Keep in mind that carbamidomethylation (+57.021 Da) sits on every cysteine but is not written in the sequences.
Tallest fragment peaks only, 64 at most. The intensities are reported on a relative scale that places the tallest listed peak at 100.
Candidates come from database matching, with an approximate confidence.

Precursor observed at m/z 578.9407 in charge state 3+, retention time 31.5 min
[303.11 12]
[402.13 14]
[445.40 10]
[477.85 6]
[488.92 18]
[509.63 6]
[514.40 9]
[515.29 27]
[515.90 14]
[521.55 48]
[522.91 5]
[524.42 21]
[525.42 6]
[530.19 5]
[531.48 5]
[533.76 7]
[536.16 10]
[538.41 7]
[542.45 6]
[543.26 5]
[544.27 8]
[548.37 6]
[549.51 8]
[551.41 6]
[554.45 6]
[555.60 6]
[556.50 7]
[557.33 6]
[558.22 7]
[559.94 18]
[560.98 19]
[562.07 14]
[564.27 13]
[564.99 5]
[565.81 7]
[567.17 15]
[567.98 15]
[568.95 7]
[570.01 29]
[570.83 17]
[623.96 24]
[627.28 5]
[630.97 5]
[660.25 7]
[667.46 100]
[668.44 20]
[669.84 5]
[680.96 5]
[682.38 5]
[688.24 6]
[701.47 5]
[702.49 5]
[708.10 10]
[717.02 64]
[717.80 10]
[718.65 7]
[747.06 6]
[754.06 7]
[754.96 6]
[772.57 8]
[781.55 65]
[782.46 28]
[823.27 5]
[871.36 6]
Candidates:
1) [Acetyl]-MEVSQAASGTDGVRER | 0.90
Modifications: acetylation on the N-terminus; Calculated mass: 1733.8003 Da; Error: +0.0 ppm; Share of listed intensity explained: 46%; Cleavages seen: 7 of 15; Protein: Sarcoplasmic/endoplasmic reticulum calcium ATPase regulator ARLN (Arln, Q99M08); Protein positions: 1-16; Species: Mus musculus; Observed mass: 1733.800 Da
Assignments:
[303.11 12] "b2+"
[402.13 14] "b3+"
[445.40 10] "y8++ or y13+++"
[477.85 6] "unknown"
[488.92 18] "y9++"
[509.63 6] "unknown"
[514.40 9] "unknown"
[515.29 27] "unknown"
[515.90 14] "unknown"
[521.55 48] "y15+++"
[522.91 5] "unknown"
[524.42 21] "y10++"
[525.42 6] "unknown"
[530.19 5] "unknown"
[531.48 5] "unknown"
[533.76 7] "unknown"
[536.16 10] "unknown"
[538.41 7] "unknown"
[542.45 6] "unknown"
[543.26 5] "unknown"
[544.27 8] "unknown"
[548.37 6] "unknown"
[549.51 8] "unknown"
[551.41 6] "unknown"
[554.45 6] "unknown"
[555.60 6] "unknown"
[556.50 7] "unknown"
[557.33 6] "unknown"
[558.22 7] "unknown"
[559.94 18] "y11++"
[560.98 19] "unknown"
[562.07 14] "unknown"
[564.27 13] "unknown"
[564.99 5] "unknown"
[565.81 7] "unknown"
[567.17 15] "unknown"
[567.98 15] "unknown"
[568.95 7] "unknown"
[570.01 29] "unknown"
[570.83 17] "unknown"
[623.96 24] "y12++"
[627.28 5] "unknown"
[630.97 5] "unknown"
[660.25 7] "unknown"
[667.46 100] "y13++"
[668.44 20] "unknown"
[669.84 5] "unknown"
[680.96 5] "unknown"
[682.38 5] "unknown"
[688.24 6] "b6+"
[701.47 5] "unknown"
[702.49 5] "unknown"
[708.10 10] "unknown"
[717.02 64] "y14++"
[717.80 10] "unknown"
[718.65 7] "unknown"
[747.06 6] "unknown"
[754.06 7] "unknown"
[754.96 6] "unknown"
[772.57 8] "unknown"
[781.55 65] "y15++"
[782.46 28] "unknown"
[823.27 5] "unknown"
[871.36 6] "unknown"

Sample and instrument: Sample origin: Mus musculus. Recorded for this sample: material: pulmonary artery smooth muscle cells; genotype: BMPR2 mutant, PERK conditional knockout; treatment: hypoxia. The sample was digested using trypsin. MS instrument: Orbitrap Fusion ETD. Low-resolution MS/MS; allow 0.5 m/z on fragment masses.